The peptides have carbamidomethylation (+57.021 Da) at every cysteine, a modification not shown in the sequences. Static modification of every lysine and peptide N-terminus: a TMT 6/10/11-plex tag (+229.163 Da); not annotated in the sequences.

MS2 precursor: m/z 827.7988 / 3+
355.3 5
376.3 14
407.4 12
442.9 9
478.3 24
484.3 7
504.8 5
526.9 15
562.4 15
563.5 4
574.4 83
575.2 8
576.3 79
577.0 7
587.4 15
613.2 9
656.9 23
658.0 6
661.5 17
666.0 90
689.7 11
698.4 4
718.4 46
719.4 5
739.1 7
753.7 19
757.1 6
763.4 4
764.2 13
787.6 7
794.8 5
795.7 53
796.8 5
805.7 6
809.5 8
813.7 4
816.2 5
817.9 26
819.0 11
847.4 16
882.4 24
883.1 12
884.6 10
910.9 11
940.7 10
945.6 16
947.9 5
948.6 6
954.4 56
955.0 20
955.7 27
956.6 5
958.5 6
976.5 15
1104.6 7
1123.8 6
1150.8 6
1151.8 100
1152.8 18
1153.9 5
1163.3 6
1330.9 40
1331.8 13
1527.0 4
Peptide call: KPEAAPVPEQEEGSPTK
Chance of being right: 99%
PTMs: only the fixed ones
Calculated monoisotopic mass: 2480.3731 Da
Precursor error: +0.6 ppm
Share of listed intensity explained: 78%
Bond coverage: 13 of 16
Organism: Paratrimastix pyriformis
Residues the ladder does not order: P2-E3, P8-E9, P15-T16
Fragment assignments: y1 = 376.3 | b3(2+) = 407.4 | b4(2+) = 442.9 | b5(2+) = 478.3 | b6(2+) = 526.9 | y3 = 574.4 | y3 iso1 = 575.2 | b7(2+) = 576.3 | b1 = 587.4 | y10-H2O(2+) = 656.9 | y4 = 661.5 | y10(2+) = 666.0 | b9(2+) = 689.7 | y5 = 718.4 | y5 iso1 = 719.4 | b10(2+) = 753.7 | y12(2+) = 764.2 | b3 = 813.7 | b11(2+) = 817.9 | y6 = 847.4 | b12(2+) = 882.4 | b4 = 884.6 | b13(2+) = 910.9 | b14-H2O(2+) = 945.6 | y16(2+) = 947.9 | b14(2+) = 954.4 | b5 = 955.7 | b5 iso1 = 956.6 | y7-H2O = 958.5 | y7 = 976.5 | y8 = 1104.6 | a7 = 1123.8 | b7 = 1151.8 | b7 iso1 = 1152.8 | y10 = 1330.9 | y10 iso1 = 1331.8 | y12 = 1527.0

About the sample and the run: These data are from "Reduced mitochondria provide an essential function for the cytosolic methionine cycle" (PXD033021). The analysed material came from Paratrimastix pyriformis. The sample: material: cells; tmt channels: differential centrifugation subcellular fractions (LOPIT). The digest was prepared with trypsin. Acquisition: CID on Orbitrap Fusion. Expect fragment mass errors of up to 0.5 m/z.